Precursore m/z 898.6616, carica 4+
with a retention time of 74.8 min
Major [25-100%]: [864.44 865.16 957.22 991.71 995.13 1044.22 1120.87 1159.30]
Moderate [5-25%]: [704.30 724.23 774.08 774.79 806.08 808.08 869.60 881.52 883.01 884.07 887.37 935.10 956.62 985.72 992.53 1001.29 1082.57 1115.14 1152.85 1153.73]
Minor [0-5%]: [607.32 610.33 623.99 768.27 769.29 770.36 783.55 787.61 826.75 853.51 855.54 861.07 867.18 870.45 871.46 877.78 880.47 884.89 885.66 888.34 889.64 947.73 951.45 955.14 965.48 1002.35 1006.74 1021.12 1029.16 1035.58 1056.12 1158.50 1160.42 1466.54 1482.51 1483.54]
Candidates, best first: {"LSNPHHYEFDM[Oxidation]FGNYIKPLTGINYNFDDDV": "high, 98%"}
PTMs: oxidation on M11; Chemical formula: C164H227N39O51S; Explained intensity: 61%
Fragment matches: 610.33 = y5+, 724.23 = y6+ +N, 887.37 = y7+ +Y, 1001.29 = y8+ +N, 991.71 = b16++, 808.08 = b20+++, 864.44 = b22+++ +GI, 957.22 = b24+++ +NY, 995.13 = b25+++ +N, 1044.22 = b26+++ +F, 1082.57 = b27+++ +D, 1120.87 = b28+++ +D, 1159.30 = b29+++ +D, 935.10 = b15++ or y16-H2O++, 888.34 = y7+ 13C, 1002.35 = y8+ 13C

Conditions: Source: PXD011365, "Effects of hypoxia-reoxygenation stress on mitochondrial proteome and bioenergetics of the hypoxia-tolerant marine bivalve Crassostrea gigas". The biological source of the sample is Magallana gigas. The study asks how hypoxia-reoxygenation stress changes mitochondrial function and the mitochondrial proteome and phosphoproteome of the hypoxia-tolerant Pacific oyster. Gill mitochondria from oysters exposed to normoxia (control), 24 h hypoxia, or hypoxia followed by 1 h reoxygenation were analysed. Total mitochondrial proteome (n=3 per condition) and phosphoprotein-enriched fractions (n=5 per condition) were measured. The sample: material: gill mitochondria. The digesting enzyme was trypsin. Fragmentation method: CID. The fragment scans are low resolution (about ±0.5 m/z).